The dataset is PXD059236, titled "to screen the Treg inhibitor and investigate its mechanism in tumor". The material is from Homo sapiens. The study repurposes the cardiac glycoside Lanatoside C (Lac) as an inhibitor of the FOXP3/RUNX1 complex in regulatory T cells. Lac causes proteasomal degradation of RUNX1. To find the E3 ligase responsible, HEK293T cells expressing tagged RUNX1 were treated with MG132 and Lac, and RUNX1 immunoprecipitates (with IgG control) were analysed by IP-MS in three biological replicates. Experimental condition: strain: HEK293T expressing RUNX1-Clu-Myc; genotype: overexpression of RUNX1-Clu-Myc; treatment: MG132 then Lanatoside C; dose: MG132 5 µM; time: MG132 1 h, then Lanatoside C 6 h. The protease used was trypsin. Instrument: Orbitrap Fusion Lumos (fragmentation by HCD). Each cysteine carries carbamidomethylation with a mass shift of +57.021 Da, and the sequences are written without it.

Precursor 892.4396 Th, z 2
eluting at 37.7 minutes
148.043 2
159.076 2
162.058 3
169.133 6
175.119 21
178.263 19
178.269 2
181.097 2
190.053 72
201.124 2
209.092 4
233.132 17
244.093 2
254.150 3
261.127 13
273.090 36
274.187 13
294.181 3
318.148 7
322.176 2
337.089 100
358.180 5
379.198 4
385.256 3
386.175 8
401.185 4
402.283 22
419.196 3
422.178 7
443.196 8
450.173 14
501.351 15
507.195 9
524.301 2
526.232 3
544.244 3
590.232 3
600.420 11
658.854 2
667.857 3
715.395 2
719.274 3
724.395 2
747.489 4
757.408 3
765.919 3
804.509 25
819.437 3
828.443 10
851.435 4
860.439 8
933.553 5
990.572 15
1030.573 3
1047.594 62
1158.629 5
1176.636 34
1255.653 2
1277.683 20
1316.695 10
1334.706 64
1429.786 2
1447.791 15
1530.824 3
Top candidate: [Acetyl]-M[Oxidation]M[Oxidation]LGTEGGEGFVVKVR
P(correct): 99%
Mods: acetylation on the N-terminus, oxidation on M1 and oxidation on M2
Elemental formula: C76H126N20O25S2
Intensity explained: 89%
Cleavages seen: 15 of 15
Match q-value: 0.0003
Taxon: Homo sapiens
Order not fixed by the main ion series: none
Fragment ions:
148.043 2 (?)
159.076 2 (GT internal)
162.058 3 (a1)
169.133 6 (?)
175.119 21 (y1)
178.263 19 (?)
178.269 2 (?)
181.097 2 (?)
190.053 72 (b1)
201.124 2 (?)
209.092 4 (?)
233.132 17 (M[Oxidation]L-CO internal)
244.093 2 (EGG internal)
254.150 3 (?)
261.127 13 (M[Oxidation]L internal)
273.090 36 (b2-CH4SO)
274.187 13 (y2)
294.181 3 (?)
318.148 7 (M[Oxidation]LG internal)
322.176 2 (?)
337.089 100 (b2)
358.180 5 (?)
379.198 4 (?)
385.256 3 (y3-NH3)
386.175 8 (b3-CH4SO)
401.185 4 (?)
402.283 22 (y3)
419.196 3 (M[Oxidation]LGT internal)
422.178 7 (a3)
443.196 8 (b4-CH4SO)
450.173 14 (b3)
501.351 15 (y4)
507.195 9 (b4)
524.301 2 (y10^2)
526.232 3 (?)
544.244 3 (b5-CH4SO)
590.232 3 (b5-H2O)
600.420 11 (y5)
658.854 2 (y13-H2O^2)
667.857 3 (y13^2)
715.395 2 (y14-H2O^2)
719.274 3 (b6-H2O)
724.395 2 (y14^2)
747.489 4 (y6)
757.408 3 (?)
765.919 3 (?)
804.509 25 (y7)
819.437 3 (?)
828.443 10 (?)
851.435 4 (?)
860.439 8 (p-CH4SO^2)
933.553 5 (y8)
990.572 15 (y9)
1030.573 3 (y10-NH3)
1047.594 62 (y10)
1158.629 5 (y11-H2O)
1176.636 34 (y11)
1255.653 2 (?)
1277.683 20 (y12)
1316.695 10 (y13-H2O)
1334.706 64 (y13)
1429.786 2 (y14-H2O)
1447.791 15 (y14)
1530.824 3 (y15-CH4SO)